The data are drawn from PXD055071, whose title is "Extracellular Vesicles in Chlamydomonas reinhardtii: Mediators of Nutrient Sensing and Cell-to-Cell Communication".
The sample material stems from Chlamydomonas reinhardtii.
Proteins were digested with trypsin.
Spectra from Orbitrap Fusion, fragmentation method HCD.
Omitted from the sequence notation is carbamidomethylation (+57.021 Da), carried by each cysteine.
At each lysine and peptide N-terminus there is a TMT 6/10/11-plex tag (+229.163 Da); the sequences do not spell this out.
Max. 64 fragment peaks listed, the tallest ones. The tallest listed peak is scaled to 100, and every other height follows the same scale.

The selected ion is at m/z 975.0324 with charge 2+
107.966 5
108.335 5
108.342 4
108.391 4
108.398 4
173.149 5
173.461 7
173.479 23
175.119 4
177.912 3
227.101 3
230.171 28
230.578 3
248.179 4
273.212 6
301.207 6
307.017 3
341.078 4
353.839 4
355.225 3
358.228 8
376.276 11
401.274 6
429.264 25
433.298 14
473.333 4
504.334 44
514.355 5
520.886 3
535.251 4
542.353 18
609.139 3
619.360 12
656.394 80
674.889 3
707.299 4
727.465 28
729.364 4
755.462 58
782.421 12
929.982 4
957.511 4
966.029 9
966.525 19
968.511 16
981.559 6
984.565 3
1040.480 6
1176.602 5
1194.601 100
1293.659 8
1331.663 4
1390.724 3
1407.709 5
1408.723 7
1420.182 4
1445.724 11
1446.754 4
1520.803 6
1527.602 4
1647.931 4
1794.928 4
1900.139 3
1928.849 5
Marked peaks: 376.276 -> y1, 433.298 -> y2, 504.334 -> y3, 619.360 -> y4, 782.421 -> y5, 968.511 -> y6, 1194.601 -> y8, 1293.659 -> y9, 1407.709 -> y10, 1520.803 -> y11, 301.207 -> b1, 358.228 -> b2, 429.264 -> b3, 542.353 -> b4, 656.394 -> b5, 755.462 -> b6, 981.559 -> b8, 1445.724 -> b11, 1176.602 -> y8-18, 273.212 -> a1, 401.274 -> a3, 514.355 -> a4, 727.465 -> a6, 966.029 -> prec-18^2+, 966.525 -> prec-17^2+, 227.101 -> int(PE), 230.171 -> whole tag, 1408.723 -> y10 iso1
Rank 1: AGALNVPEWYDAGK (prob. 0.99)
PTMs: only the fixed ones | Theoretical neutral mass: 1948.0460 Da | Precursor mass error: +2.2 ppm | Protein match: Chlorophyll a-b binding protein, chloroplastic (LhcI-4, Q75VY7) | Residues: 96-109 | Species: Chlamydomonas reinhardtii | Residues whose order the peaks leave open: P7-E8